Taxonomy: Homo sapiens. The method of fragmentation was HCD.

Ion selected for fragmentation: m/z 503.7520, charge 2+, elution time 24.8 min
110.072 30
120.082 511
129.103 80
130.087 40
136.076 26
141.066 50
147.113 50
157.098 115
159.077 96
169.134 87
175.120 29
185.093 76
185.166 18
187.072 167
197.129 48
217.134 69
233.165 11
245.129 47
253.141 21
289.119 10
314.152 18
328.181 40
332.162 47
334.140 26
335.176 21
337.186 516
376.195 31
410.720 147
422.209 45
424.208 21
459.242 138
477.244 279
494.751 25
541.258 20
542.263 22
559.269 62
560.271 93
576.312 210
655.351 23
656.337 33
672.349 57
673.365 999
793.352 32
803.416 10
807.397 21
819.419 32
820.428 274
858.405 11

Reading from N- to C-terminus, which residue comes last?
Arginine (R).

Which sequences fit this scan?
1. GEFPVTNSR	high

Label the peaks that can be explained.
mz,ion
175.120,y1
376.195,y3
477.244,y4
576.312,y5
673.365,y6
337.186,y6 2+
820.428,y7
410.720,y7 2+
187.072,b2
334.140,b3
655.351,y6-H2O
656.337,y6-NH3
328.181,y6-H2O 2+
159.077,a2
494.751,p-H2O 2+
169.134,PV-CO internal
197.129,PV internal
217.134,FP-CO internal
245.129,FP internal
120.082,Imm-F
Probable co-eluting peptide: SPFLHSGMK (2+, m/z 502.26): y1 147.113, b2 185.093, b3 332.162, y3 335.176, y4 422.209, y5 559.269, y6 672.349, y7 819.419